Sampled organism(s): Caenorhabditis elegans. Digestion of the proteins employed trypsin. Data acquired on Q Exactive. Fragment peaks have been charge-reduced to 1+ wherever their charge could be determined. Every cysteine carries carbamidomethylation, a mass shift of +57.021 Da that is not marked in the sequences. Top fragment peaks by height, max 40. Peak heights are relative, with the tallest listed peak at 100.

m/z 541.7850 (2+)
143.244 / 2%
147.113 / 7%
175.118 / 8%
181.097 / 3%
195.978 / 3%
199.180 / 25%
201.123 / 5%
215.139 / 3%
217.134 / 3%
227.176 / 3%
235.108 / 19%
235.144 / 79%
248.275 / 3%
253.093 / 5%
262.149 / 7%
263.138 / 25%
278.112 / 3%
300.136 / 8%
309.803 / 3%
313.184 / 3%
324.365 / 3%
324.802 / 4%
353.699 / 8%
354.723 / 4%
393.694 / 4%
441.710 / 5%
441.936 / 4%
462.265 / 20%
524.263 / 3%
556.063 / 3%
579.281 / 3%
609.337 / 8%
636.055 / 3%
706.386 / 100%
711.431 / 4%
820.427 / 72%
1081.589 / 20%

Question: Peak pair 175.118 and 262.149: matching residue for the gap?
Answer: A difference of 87.031 is observed; it matches serine (S), residue mass 87.032.

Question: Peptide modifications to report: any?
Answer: No.

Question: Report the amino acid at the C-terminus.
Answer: The residue is arginine (R).

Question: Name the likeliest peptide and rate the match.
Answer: VYNPFSLSR
Probability: 99%
Not ruled out: nothing close

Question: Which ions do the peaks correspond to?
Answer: 706.386 (y6+); 235.144 (a2+); 820.427 (y7+); 263.138 (b2+); 462.265 (y4+); 235.108 (int(FS)); 175.118 (y1+); 609.337 (y5+); 353.699 (y6++); 262.149 (y2+); 201.123 (int(SL)); 278.112 (int(YN))

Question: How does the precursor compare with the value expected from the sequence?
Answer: Error in ppm: -0.2 (calculated m/z 541.7851).

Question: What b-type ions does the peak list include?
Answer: b2.

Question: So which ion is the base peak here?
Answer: m/z 706.386 = y6+; the last 6 residues (PFSLSR), charge 1+.